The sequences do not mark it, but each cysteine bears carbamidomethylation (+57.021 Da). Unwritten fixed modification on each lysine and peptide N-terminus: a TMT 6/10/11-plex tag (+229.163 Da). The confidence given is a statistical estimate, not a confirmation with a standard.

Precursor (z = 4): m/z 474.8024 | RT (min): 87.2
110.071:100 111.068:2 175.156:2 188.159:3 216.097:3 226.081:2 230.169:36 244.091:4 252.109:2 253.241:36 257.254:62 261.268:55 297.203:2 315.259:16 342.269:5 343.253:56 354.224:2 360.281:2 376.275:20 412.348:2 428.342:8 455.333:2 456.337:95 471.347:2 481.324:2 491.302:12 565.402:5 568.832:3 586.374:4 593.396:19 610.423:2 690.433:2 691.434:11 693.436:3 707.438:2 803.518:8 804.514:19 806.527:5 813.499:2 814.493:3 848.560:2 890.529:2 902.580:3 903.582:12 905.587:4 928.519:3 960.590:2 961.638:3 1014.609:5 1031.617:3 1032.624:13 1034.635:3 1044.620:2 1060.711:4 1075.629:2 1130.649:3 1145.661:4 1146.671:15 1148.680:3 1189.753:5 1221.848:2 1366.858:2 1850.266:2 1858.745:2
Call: ILHNEVLKDK (prob. 99%)
Share of listed intensity explained: 57%
Bond coverage: 9 of 9
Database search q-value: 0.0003
Order taken from the database: none
Marked peaks: 376.275 y1, 491.302 y2, 848.560 y3, 961.638 y4, 481.324 y4^2, 1060.711 y5, 1189.753 y6, 343.253 b1, 456.337 b2, 593.396 b3, 297.203 b3^2, 707.438 b4, 354.224 b4^2, 586.374 y6-H2O^2, 315.259 a1, 428.342 a2, 565.402 a3, 216.097 int. NE-CO, 226.081 int. NE-H2O, 244.091 int. NE, 252.109 int. HN, 471.347 int. LK, 110.071 immonium H, 230.169 intact tag

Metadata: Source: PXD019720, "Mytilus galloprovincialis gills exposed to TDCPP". Sample species: Mytilus galloprovincialis. Conditions of this sample: run type: fraction series; material: gills; mixed conditions: control, solvent control (acetone) and TDCPP 10 µg/L at 7 and 28 days; extract: high pH reversed-phase peptide fraction; fraction: fraction 6. Proteins were proteolysed with trypsin. The peptides were measured on LTQ Orbitrap Elite.